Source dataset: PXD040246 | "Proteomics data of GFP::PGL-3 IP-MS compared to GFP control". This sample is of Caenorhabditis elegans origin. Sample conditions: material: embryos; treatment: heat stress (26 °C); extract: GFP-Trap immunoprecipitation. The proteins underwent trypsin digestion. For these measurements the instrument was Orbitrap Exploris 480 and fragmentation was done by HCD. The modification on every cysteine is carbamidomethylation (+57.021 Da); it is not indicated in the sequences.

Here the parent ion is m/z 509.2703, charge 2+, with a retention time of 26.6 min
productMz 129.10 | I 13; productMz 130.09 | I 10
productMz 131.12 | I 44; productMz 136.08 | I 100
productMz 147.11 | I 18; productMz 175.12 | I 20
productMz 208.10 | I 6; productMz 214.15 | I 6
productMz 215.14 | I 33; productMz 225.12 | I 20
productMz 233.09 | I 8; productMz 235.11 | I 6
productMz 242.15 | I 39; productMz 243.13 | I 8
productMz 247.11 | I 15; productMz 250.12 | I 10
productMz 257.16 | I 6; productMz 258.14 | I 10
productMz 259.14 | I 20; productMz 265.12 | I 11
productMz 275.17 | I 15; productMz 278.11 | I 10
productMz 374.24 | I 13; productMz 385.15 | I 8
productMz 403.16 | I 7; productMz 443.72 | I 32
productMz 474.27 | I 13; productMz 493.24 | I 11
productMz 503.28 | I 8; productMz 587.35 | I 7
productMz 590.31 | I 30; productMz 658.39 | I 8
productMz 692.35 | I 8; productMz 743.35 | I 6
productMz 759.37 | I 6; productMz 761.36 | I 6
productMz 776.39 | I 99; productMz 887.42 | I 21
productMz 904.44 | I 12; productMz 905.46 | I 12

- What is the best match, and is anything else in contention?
  * IQWSEVQK, 0.99

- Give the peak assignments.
  y1-H2O (129.10); y1-NH3 (130.09); y1 (147.11); a2 (214.15); b2-NH3 (225.12); b2 (242.15); y2-H2O (257.16); y2-NH3 (258.14); y2 (275.17); y3 (374.24); int. WSE-H2O (385.15); int. WSE (403.16); y7-H2O(2+) (443.72); y4 (503.28); y5 (590.31); y6-NH3 (759.37); y6 (776.39); y7-NH3 (887.42); y7 (904.44)

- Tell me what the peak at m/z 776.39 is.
  The ion y6 gives the peak at m/z 776.39; it corresponds to the last 6 residues (WSEVQK), charge 1+.

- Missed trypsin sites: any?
  None present.